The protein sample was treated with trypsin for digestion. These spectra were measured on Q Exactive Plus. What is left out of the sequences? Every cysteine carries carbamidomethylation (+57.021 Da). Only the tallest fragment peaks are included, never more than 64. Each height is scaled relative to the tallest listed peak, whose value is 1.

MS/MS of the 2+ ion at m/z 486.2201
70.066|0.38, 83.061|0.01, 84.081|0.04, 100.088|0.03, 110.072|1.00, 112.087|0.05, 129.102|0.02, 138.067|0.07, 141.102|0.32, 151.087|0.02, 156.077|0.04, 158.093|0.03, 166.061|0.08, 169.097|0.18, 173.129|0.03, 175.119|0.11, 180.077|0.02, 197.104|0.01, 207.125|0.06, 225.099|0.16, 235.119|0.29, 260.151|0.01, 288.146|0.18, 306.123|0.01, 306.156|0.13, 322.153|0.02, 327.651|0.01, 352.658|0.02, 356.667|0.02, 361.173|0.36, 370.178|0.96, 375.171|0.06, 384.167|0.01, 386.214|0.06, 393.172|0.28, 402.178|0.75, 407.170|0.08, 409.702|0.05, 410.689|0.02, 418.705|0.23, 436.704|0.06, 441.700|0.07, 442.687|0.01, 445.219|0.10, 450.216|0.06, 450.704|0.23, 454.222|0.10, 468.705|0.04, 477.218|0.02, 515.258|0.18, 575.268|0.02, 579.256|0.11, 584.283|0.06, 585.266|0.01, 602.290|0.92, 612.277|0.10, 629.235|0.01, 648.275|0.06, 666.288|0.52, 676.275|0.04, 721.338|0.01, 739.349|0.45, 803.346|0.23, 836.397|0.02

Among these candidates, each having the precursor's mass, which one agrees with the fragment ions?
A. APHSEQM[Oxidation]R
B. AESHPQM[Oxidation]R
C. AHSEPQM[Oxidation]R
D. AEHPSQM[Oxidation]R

APHSEQM[Oxidation]R, candidate A.

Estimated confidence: confident, 99%
Annotation: 70.066 -> immonium P | 110.072 -> immonium H | 112.087 -> immonium R-17 | 141.102 -> a2 | 151.087 -> b2-18 | 158.093 -> y1-17 | 169.097 -> b2 | 175.119 -> y1 | 197.104 -> HS-28 internal | 207.125 -> PH-28 internal | 225.099 -> HS internal | 235.119 -> PH internal | 288.146 -> b3-18 | 306.156 -> b3 | 322.153 -> y2 | 370.178 -> y6-64^2 | 386.214 -> y3-64 | 393.172 -> y6-18^2 | 402.178 -> y6^2 | 418.705 -> y7-64^2 | 441.700 -> y7-18^2 | 450.216 -> y3 | 450.704 -> y7^2 | 454.222 -> precursor-64^2 | 477.218 -> precursor-18^2 | 515.258 -> y4-64 | 579.256 -> y4 | 602.290 -> y5-64 | 648.275 -> y5-18 | 666.288 -> y5 | 739.349 -> y6-64 | 803.346 -> y6 | 836.397 -> y7-64